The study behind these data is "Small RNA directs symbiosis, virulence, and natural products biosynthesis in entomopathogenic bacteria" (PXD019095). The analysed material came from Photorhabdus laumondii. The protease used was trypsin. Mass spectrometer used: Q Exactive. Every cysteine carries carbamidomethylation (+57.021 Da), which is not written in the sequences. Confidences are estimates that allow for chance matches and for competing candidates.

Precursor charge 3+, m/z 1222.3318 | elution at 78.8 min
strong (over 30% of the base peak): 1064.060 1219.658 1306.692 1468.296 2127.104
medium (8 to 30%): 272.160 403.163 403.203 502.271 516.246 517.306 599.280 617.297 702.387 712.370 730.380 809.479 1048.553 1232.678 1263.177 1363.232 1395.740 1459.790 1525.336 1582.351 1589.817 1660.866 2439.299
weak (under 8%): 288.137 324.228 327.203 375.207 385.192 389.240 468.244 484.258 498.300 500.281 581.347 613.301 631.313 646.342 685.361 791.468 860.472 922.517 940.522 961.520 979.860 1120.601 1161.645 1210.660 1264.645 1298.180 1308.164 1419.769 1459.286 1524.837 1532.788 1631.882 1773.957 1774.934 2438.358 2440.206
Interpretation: TIGMVDLPLLSSPTLPQQLAGHYALSTTLEQLEK
Confidence: 90%
Elemental formula: C164H270N40O52S
Error: +8.2 ppm
Share of listed intensity explained: 86%
Backbone bonds with an ion: 25 of 33
From protein: D-2-hydroxyglutarate dehydrogenase (GPY51_01965, A0A6L9JFB9)
Ions assigned: 389.240 y3 +LEK, 517.306 y4 +Q, 646.342 y5 +E, 860.472 y7 +TL, 961.520 y8 +T, 1048.553 y9 +S, 1161.645 y10 +L, 1232.678 y11 +A, 1395.740 y12 +Y, 1532.788 y13 +H, 1589.817 y14 +G, 1660.866 y15 +A, 1773.957 y16 +L, 2127.104 y19 +PQQ, 1064.060 y19++, 1120.601 y20++ +L, 1219.658 y22++ +PT, 1263.177 y23++ +S, 1306.692 y24++ +S, 1363.232 y25++ +L, 1419.769 y26++ +L, 1468.296 y27++ +P, 1524.837 y28++ +L, 1582.351 y29++ +D, 1631.882 y30++ +V, 272.160 b3 +TIG, 403.203 b4 +M, 502.271 b5 +V, 617.297 b6 +D, 730.380 b7 +L, 940.522 b9 +PL, 1210.660 y22-H2O++, 1298.180 y24-NH3++, 1459.286 y27-H2O++, 1459.790 y27-NH3++, 385.192 b4-H2O, 484.258 b5-H2O, 599.280 b6-H2O, 712.370 b7-H2O, 922.517 b9-H2O, 375.207 a4, 702.387 a7, 288.137 int GMV, 324.228 int LPL, 403.163 int GMVD, 498.300 int PLLSS, 1525.336 y28++ M+1, 1774.934 y16 M+1